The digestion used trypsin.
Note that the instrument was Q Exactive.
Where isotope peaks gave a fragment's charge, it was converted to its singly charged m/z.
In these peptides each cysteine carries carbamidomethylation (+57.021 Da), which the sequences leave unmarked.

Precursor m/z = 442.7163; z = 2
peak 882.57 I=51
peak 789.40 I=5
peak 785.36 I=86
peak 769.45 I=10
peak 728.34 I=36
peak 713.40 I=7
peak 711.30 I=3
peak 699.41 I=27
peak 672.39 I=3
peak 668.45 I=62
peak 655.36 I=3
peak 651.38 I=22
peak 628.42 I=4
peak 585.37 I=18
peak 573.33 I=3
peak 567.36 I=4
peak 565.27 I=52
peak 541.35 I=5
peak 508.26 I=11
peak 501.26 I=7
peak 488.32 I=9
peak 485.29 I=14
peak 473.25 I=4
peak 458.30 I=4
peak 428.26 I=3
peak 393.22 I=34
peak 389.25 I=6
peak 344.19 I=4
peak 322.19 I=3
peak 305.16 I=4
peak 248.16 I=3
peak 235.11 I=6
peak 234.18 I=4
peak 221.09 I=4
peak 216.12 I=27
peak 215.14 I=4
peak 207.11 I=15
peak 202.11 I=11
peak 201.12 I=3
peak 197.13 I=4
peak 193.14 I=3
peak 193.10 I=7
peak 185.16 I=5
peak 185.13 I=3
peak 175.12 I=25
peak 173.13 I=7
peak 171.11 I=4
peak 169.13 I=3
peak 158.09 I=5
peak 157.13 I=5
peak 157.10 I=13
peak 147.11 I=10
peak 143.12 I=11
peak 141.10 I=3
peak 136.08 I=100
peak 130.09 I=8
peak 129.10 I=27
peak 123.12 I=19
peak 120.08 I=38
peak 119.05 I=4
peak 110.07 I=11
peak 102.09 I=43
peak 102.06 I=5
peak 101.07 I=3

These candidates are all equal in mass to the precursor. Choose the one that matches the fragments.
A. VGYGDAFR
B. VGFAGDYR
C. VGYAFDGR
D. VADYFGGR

Answer: A

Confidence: 99%
Explained peaks: 136.08 = Imm-Y; 785.36 = y7; 565.27 = y5; 120.08 = Imm-F; 728.34 = y6; 393.22 = y3; 129.10 = a2; 175.12 = y1; 157.10 = b2; 193.10 = internal GY-CO; 158.09 = y1-NH3; 221.09 = internal GY; 305.16 = y2-NH3; 322.19 = y2